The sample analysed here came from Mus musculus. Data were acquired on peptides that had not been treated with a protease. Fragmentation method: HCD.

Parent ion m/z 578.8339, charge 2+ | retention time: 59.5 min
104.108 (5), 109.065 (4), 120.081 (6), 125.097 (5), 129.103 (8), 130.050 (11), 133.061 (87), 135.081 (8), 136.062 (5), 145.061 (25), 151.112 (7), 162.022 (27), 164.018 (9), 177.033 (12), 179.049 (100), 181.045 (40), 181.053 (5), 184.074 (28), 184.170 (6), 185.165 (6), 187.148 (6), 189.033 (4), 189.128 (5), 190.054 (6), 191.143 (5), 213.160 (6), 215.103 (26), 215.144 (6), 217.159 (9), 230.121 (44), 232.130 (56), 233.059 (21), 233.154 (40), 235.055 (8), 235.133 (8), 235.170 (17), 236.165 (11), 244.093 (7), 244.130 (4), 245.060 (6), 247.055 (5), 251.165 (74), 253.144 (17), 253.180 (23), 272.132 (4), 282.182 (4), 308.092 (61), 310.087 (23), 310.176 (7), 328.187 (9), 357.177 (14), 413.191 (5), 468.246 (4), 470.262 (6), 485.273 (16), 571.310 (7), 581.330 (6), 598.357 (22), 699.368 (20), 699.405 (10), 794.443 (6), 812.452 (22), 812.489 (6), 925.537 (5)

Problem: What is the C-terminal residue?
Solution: Asparagine, written N.

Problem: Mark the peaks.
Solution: 133.06 is y1 +N; 232.13 is y2 +V; 215.10 is b2 +(+42.01)-AT; 328.19 is b3 +L; 571.31 is b5 +KD; 699.37 is b6 +Q; 812.45 is b7 +L; 925.54 is b8 +I; 310.18 is b3-18; 794.44 is b7-18; 357.18 is int(DQL); 470.26 is int(DQLI); 485.27 is int(LKDQ)

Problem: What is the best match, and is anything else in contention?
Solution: {"(+42.01)-ATLKDQLIVN": "very strong"}

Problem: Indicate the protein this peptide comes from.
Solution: L-lactate dehydrogenase A chain (Ldha, P06151), residues 2 to 11.

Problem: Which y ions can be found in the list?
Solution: y1 and y2.